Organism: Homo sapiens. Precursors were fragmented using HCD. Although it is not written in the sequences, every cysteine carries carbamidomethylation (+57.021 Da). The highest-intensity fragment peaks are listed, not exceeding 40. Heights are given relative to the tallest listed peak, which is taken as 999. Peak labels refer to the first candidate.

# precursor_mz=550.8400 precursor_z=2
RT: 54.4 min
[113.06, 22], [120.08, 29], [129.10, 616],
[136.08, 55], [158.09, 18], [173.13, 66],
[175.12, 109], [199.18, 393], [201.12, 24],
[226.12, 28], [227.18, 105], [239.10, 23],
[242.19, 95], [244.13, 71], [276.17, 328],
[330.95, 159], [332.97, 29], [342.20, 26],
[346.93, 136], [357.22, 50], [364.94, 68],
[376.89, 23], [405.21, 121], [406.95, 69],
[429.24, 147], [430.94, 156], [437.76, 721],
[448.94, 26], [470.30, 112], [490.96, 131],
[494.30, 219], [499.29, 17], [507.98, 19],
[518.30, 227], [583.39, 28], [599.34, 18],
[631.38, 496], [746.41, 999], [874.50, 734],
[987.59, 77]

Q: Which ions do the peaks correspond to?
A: 175.12 = y1; 276.17 = y2; 405.21 = y3; 518.30 = y4; 631.38 = y5; 746.41 = y6; 874.50 = y7; 437.76 = y7^2+; 987.59 = y8; 494.30 = y8^2+; 227.18 = b2; 470.30 = b4; 583.39 = b5; 158.09 = y1-NH3; 429.24 = y7-NH3^2+; 199.18 = a2; 242.19 = internal-LK; 244.13 = internal-KD; 342.20 = internal-DLL; 357.22 = internal-LKD

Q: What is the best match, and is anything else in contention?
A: LLKDLLETR
Match probability: 99%

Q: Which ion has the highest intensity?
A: m/z 746.41 is due to y6, that is, the last 6 residues (DLLETR), charge 1+.